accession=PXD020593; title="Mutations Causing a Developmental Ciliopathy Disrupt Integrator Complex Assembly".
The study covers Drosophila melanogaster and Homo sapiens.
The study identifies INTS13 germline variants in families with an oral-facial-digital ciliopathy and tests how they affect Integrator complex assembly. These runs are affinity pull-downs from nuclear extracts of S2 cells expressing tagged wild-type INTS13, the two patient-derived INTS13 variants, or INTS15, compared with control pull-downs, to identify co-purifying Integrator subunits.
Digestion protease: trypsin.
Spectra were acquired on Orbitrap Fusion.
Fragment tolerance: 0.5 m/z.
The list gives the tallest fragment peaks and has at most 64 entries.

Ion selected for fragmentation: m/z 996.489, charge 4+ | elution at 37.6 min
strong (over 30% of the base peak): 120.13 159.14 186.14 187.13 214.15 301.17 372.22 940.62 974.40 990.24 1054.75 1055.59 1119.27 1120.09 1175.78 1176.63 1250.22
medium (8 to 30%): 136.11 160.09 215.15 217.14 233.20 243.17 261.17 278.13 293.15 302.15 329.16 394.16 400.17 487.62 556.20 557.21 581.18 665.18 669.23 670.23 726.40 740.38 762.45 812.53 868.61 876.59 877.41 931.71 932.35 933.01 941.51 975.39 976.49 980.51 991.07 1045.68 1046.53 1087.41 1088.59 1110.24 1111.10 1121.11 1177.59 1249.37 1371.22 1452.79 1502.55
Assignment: SVNVDTSNYTYELFLEEVQQTAHVQLPHAIFMMK (prob. 0.99)
Elemental formula: C179H272N44O55S2
Matched intensity: 50%
Residues whose order the peaks leave open: S1-N3, D5-Y9, T10-L13, T21-A22, H23-Q25, P27-H28, F31-M32, M33-K34
Identified fragments: immonium F at 120.13, immonium Y at 136.11, a2 at 159.14, y2-NH3 at 261.17, y2 at 278.13, b3 at 301.17, b4 at 400.17, y8 2+ at 487.62, y4 at 556.20, y5 at 669.23, y12 2+ at 726.40, y6 at 740.38, y14 2+ at 812.53, y15 2+ at 876.59, y16 2+ at 940.62, y8 at 974.40, y8 M+1 at 975.39, b9 at 980.51, y17 2+ at 990.24, y18-H2O 2+ at 1045.68, y18 2+ at 1054.75, y9 at 1087.41, y19-H2O 2+ at 1110.24, y19 2+ at 1119.27, y20 2+ at 1175.78, y21 2+ at 1249.37, y25 2+ at 1502.55